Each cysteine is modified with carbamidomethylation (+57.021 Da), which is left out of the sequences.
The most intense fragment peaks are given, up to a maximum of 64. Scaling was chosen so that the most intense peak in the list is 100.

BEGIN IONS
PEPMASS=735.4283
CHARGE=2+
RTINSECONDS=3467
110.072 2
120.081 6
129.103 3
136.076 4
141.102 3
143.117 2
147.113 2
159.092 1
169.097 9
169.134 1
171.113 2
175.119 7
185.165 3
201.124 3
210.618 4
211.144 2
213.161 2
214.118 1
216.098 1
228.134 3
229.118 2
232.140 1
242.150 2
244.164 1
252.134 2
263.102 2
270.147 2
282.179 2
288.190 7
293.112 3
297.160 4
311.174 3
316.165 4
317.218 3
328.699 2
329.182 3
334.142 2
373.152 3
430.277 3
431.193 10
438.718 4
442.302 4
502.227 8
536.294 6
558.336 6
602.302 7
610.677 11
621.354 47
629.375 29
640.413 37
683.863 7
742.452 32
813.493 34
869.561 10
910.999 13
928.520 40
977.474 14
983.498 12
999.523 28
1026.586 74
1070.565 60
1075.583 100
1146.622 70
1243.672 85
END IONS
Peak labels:
m/z 175.119: y1 +R
m/z 430.277: y4 +AAL
m/z 558.336: y5 +Q
m/z 629.375: y6 +A
m/z 742.452: y7 +L
m/z 813.493: y8 +A
m/z 928.520: y9 +D
m/z 1075.583: y10 +F
m/z 1146.622: y11 +A
m/z 1243.672: y12 +P
m/z 141.102: int. PA-CO
m/z 169.097: int. PA
m/z 211.144: int. IP
m/z 263.102: int. FD
m/z 282.179: int. IPA
m/z 316.165: int. PAF
m/z 334.142: int. AFD
m/z 431.193: int. PAFD
m/z 502.227: int. PAFDA
m/z 120.081: immonium F
Match: LIPAFDALAQAALR
Est. probability: 99%
Lower-ranked matches: none in contention
PTMs: none; Theoretical neutral mass: 1468.8402 Da; Share of listed intensity explained: 53%; Protein match: Importin N-terminal domain-containing protein (PPAR00522_LOCUS22171, A0A7S0YTI6); Protein positions: 640-653; Measured neutral mass: 1468.842 Da

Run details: The analysed material came from Polytomella sp. SAG 198.80. The proteins had been digested by trypsin. The instrument in this experiment was Q Exactive HF.